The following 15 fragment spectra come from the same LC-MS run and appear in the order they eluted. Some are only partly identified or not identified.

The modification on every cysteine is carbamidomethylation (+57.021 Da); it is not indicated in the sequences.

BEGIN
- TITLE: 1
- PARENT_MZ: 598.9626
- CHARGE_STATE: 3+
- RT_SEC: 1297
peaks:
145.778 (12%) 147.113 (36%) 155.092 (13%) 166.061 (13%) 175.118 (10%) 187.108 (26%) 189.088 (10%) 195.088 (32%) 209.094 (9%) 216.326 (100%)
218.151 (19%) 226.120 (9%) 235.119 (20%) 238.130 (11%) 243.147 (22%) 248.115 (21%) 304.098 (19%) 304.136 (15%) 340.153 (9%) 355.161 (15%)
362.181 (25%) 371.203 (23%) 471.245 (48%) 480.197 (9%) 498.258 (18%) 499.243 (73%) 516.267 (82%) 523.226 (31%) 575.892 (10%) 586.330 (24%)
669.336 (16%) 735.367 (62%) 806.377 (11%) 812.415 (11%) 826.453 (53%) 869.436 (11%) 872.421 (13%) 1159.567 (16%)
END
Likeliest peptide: HGAGAEISTVHPEQYAK
Confidence in the match: almost certain, 98%
Other candidates: none
From protein: Phosphatidylinositol 5-phosphate 4-kinase type-2 gamma (PIP4K2C, Q0P5F7) | Protein positions: 394-410
Annotated peaks:
- y1, 147.113
- y2, 218.151
- y6, 735.367
- y7, 872.421
- y10, 1159.567
- b2, 195.088
- b6, 523.226
- b3-18, 248.115
- b9-18, 806.377
- a3, 238.130
- PEQ internal, 355.161

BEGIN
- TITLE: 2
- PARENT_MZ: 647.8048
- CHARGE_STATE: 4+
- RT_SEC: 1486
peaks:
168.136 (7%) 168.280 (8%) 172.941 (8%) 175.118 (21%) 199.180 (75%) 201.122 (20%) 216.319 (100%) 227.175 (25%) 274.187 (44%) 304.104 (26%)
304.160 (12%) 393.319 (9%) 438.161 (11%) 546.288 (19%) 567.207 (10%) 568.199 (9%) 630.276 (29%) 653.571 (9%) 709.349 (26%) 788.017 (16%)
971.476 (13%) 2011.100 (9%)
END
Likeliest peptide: unknown

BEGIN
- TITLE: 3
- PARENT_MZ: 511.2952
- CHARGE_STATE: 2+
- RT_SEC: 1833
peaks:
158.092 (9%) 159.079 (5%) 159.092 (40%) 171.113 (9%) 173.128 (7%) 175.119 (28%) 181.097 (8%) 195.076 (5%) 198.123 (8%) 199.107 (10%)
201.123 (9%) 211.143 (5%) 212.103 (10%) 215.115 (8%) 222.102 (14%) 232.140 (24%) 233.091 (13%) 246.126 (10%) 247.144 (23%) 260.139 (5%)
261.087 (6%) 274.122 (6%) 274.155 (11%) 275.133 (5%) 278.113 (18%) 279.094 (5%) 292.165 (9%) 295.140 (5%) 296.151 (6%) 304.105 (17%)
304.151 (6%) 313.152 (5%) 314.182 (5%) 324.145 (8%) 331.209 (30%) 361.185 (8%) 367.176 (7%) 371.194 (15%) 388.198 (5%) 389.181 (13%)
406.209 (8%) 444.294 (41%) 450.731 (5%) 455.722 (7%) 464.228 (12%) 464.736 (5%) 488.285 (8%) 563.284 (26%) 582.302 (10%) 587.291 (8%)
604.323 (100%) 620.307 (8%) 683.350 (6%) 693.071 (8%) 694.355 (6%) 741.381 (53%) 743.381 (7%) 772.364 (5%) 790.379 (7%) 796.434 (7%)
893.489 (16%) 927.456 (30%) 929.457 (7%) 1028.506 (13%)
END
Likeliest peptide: KPLTPYFR
Confidence in the match: highly likely, 85%
Other candidates: none
Annotated peaks:
- y1, 175.119
- y4, 582.302
- y5, 683.350
- y6, 796.434
- y7, 893.489
- y1-17, 158.092
Likely also present: KYNPTWHCIVGR/3 at m/z 510.93, with y2 232.140, b2 292.165, y3 331.209, b3 406.209, y4 444.294, y5 604.323, y6 741.381, y7 927.456, y8 1028.506

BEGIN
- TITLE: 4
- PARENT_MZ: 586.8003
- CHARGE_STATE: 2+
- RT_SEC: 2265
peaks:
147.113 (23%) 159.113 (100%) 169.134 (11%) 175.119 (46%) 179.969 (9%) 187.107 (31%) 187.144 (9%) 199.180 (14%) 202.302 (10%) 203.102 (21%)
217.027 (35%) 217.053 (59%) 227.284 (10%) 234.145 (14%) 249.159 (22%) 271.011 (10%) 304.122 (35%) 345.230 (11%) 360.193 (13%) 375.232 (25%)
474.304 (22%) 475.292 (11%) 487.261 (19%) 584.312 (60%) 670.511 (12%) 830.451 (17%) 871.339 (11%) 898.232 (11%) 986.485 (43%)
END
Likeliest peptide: SVGGSFYLQSK
Confidence in the match: more likely than not, 70%
Other candidates: none
Annotated peaks:
- y1, 147.113
- y2, 234.145
- y4, 475.292
- y9, 986.485
- b2, 187.107
- a2, 159.113

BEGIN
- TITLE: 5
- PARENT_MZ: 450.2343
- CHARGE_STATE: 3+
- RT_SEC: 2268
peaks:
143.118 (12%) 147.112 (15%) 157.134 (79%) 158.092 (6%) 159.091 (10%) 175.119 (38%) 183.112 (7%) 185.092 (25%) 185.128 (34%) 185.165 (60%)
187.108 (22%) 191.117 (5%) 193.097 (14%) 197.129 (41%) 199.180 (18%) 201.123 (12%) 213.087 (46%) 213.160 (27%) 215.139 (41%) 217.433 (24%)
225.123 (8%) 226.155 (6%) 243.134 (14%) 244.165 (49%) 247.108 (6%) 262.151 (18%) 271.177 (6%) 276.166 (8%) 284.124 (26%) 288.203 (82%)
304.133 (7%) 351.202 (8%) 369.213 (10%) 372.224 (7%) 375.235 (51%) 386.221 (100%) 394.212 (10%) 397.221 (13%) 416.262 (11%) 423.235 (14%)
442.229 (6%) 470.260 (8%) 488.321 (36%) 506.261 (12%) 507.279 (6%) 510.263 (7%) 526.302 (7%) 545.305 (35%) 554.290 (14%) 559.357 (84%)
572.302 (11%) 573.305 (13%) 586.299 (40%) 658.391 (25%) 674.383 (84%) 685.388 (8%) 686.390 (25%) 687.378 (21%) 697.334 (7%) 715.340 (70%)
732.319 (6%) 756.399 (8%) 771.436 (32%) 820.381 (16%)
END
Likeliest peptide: unidentified
Several fragments fit a peptide of similar m/z: GAPDAILSR/2 at m/z 450.25, with y1 175.119, y2 262.151, y3 375.235, y4 488.321, y5 559.357, y6 674.383, y7 771.436

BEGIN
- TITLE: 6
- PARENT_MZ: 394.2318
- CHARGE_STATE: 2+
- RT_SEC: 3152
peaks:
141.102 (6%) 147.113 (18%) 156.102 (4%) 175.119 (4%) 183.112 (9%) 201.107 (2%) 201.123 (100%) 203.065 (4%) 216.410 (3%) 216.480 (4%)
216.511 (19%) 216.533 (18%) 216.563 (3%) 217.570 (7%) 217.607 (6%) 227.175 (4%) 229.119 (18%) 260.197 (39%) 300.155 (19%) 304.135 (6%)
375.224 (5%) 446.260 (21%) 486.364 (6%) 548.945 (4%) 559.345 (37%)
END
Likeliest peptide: DLIADLK
Confidence in the match: highly likely, 85%
Other candidates: none
Annotated peaks:
- y1, 147.113
- y2, 260.197
- y3, 375.224
- y4, 446.260
- y5, 559.345
- b2, 229.119
- a2, 201.123
- LI internal, 227.175
- IAD internal, 300.155

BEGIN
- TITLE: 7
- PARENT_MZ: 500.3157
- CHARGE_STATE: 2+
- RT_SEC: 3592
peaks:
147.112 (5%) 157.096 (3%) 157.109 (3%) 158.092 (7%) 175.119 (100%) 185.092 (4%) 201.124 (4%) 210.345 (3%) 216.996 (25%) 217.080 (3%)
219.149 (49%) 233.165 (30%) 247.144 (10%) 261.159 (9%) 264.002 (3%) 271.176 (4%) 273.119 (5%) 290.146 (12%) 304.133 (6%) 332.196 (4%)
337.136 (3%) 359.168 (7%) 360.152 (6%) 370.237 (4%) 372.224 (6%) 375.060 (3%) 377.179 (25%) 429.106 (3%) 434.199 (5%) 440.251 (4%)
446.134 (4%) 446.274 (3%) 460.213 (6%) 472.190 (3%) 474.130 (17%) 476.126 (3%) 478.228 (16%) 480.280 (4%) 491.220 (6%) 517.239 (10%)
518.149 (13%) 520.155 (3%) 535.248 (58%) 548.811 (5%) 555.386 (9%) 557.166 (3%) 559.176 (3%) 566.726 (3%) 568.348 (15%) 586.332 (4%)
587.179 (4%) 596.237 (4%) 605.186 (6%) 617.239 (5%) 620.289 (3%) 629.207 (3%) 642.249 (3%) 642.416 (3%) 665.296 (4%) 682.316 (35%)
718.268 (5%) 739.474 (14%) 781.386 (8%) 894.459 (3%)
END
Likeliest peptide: FLPSPVVIK
Confidence in the match: about even, 55%
Other candidates: none
Annotated peaks:
- y1, 147.112
- y5, 555.386
- y6, 642.416
- y7, 739.474
- y7^2+, 370.237
- b2, 261.159
- a2, 233.165

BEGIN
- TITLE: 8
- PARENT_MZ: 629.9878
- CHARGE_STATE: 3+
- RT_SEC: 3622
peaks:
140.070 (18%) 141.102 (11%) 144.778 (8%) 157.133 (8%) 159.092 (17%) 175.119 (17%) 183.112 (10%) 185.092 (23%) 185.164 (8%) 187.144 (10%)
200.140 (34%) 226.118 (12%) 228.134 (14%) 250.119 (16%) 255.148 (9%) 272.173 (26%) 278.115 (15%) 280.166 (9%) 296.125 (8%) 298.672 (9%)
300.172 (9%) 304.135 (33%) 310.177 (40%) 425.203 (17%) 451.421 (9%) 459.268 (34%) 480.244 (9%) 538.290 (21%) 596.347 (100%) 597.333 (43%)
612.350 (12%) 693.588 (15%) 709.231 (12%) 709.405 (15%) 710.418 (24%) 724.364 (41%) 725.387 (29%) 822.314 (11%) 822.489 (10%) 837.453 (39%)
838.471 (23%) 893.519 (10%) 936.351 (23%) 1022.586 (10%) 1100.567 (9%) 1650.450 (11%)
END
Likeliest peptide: no confident match

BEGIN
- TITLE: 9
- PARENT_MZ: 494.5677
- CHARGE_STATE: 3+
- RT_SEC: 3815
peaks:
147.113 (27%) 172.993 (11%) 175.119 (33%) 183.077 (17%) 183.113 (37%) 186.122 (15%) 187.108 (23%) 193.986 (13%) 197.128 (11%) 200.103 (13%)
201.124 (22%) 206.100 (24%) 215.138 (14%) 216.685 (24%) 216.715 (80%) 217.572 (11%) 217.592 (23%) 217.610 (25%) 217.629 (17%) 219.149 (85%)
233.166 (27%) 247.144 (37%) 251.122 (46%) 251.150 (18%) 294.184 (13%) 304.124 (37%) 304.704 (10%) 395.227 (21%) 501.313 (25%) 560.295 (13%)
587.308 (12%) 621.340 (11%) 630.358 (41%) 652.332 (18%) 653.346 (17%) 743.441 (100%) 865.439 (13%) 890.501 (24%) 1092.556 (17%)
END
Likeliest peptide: unidentified

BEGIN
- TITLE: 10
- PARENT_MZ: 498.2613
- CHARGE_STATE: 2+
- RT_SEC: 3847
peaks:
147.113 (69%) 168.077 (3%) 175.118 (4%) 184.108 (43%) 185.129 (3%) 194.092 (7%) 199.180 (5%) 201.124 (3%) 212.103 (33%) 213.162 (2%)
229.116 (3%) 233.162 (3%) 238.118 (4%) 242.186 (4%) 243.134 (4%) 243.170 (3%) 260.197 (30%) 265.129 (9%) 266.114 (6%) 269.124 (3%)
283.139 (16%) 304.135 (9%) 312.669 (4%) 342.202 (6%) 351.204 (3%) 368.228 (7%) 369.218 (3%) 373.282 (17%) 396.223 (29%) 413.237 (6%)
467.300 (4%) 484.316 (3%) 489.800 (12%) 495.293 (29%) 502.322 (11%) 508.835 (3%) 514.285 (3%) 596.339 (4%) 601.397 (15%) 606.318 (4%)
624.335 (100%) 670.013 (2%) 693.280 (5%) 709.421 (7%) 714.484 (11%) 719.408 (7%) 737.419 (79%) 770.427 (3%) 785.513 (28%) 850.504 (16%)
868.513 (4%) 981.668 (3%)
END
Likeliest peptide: unidentified

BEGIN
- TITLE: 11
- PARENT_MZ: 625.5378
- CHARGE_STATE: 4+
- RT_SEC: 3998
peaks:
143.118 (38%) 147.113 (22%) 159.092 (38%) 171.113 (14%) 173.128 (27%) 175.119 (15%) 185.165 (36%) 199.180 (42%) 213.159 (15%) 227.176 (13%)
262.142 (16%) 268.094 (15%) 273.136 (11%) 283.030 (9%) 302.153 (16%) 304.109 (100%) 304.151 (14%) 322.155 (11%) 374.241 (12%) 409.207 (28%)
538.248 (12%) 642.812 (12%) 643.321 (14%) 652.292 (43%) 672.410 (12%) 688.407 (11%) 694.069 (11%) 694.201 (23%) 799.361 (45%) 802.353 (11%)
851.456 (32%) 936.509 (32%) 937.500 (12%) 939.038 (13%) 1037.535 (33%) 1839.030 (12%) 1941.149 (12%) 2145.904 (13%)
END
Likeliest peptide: AVMVSHYIHDLSSEMFNEFDK
Confidence in the match: highly likely, 90%
Other candidates: none
Annotated peaks:
- y1, 147.113
- y2, 262.142
- y3, 409.207
- y4, 538.248
- y5, 652.292
- y6, 799.361
- b2, 171.113
- b3, 302.153
- b6-18^2+, 304.151
- a2, 143.118

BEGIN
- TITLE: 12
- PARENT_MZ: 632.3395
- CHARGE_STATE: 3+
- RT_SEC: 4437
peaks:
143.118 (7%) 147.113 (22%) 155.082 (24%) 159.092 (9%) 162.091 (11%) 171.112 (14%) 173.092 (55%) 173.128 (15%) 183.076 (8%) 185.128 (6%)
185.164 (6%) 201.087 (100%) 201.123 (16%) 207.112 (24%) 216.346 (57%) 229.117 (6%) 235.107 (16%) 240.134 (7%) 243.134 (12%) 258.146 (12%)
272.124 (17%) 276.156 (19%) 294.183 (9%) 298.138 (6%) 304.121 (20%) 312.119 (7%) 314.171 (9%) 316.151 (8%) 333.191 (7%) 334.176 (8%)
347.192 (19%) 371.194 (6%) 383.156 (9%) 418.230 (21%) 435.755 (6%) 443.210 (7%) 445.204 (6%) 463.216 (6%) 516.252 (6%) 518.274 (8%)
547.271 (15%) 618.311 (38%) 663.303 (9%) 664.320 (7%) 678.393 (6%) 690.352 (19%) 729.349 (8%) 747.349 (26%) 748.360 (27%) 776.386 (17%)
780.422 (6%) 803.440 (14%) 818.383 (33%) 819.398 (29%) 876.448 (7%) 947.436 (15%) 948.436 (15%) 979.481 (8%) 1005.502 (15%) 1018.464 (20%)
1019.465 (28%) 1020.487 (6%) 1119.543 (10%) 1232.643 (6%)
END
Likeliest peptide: QHVVSVEEALLATGQWK
Confidence in the match: about even, 55%
Other candidates: none
Annotated peaks:
- y1, 147.113
- y2, 333.191
- y4, 518.274
- y6, 690.352
- y7, 803.440
- b5^2+, 276.156
- b9, 979.481
- imm. W, 159.092
Likely also present: AELEYGLVAEAEAEAAEK/3 at m/z 631.64, with b2 201.087, b3 314.171, y3 347.192, y4 418.230, b4 443.210, y5 547.271, y6 618.311, y7 747.349, b7 776.386, y8 818.383, y9 947.436, y10 1018.464

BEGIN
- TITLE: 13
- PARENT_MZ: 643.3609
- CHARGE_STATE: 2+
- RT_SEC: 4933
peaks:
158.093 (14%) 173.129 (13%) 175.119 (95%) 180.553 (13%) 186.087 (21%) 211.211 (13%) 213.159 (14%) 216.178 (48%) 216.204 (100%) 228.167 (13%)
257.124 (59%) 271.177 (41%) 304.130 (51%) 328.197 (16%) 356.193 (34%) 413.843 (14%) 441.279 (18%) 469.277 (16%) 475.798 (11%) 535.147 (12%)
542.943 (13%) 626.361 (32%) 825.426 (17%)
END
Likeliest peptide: no peptide assigned

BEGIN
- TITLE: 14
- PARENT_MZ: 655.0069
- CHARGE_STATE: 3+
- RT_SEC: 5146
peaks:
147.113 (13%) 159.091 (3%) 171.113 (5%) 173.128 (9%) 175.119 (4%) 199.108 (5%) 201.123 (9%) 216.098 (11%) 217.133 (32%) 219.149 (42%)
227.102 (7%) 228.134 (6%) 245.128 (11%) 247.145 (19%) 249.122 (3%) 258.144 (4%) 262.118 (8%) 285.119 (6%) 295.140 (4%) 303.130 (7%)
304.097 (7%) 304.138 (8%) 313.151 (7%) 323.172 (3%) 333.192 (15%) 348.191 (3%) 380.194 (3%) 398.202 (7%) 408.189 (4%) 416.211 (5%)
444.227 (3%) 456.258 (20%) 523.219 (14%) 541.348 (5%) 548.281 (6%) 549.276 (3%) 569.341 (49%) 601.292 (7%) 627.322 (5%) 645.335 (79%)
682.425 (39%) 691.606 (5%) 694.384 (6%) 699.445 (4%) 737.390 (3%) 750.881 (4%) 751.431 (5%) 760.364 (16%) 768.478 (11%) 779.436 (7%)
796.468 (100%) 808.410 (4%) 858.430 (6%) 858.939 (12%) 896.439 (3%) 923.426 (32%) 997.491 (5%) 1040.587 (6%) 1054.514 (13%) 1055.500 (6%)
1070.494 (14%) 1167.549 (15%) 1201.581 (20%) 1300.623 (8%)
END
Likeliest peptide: RLGELLNPFYDPSQWK
Confidence in the match: almost certain, 99%
Other candidates: none
From protein: Secretogranin-1 (CHGB, P23389) | Protein positions: 486-501
Annotated peaks:
- y1, 147.113
- y2, 333.192
- y4, 548.281
- y5, 645.335
- y5^2+, 323.172
- y6, 760.364
- y7, 923.426
- y8, 1070.494
- y9, 1167.549
- b4, 456.258
- b5, 569.341
- b6, 682.425
- b7, 796.468
- b9, 1040.587
- y3-17, 444.227
- y5-18, 627.322
- b7-17, 779.436
- a5, 541.348
- a7, 768.478
- LG internal, 171.113
- SQ internal, 216.098
- PF-28 internal, 217.133
- LN internal, 228.134
- PF internal, 245.128
- PSQ-18 internal, 295.140
- PSQ internal, 313.151
- PFY internal, 408.189
- PFYD internal, 523.219
- imm. W, 159.091
Likely also present: VFTNSLVFGTSDRVYEK/3 at m/z 654.67, with b2 247.145, b3 348.191, y5 694.384, y8 997.491, y9 1054.514, y10 1201.581

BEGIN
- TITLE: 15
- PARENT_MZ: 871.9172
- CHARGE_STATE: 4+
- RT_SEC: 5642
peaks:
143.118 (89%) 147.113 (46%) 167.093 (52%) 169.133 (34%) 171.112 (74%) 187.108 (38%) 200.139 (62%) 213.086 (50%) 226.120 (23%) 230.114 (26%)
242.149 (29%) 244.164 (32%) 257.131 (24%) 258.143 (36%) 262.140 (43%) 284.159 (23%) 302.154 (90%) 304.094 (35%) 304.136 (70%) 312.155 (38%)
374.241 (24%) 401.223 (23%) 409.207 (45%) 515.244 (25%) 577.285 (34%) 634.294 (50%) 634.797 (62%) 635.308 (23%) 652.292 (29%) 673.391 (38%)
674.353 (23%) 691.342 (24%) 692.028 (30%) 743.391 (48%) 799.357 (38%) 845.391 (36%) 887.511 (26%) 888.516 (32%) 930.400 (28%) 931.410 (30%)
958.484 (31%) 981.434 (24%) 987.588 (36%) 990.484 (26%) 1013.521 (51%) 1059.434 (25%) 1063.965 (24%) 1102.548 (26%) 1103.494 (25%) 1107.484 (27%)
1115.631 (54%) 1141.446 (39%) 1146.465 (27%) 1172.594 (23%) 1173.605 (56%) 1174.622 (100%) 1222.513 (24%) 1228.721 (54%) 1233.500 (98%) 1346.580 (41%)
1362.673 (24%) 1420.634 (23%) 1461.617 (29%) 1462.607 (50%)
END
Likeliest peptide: not identified

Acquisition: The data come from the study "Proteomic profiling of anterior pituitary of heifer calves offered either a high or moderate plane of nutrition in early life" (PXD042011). Sample source (organism): Bos taurus. Sample conditions: material: anterior pituitary; treatment: high plane of nutrition; time: 21 weeks of age. Digestion was done with trypsin. Mass spectrometer: Q Exactive HF. Fragmentation method: HCD.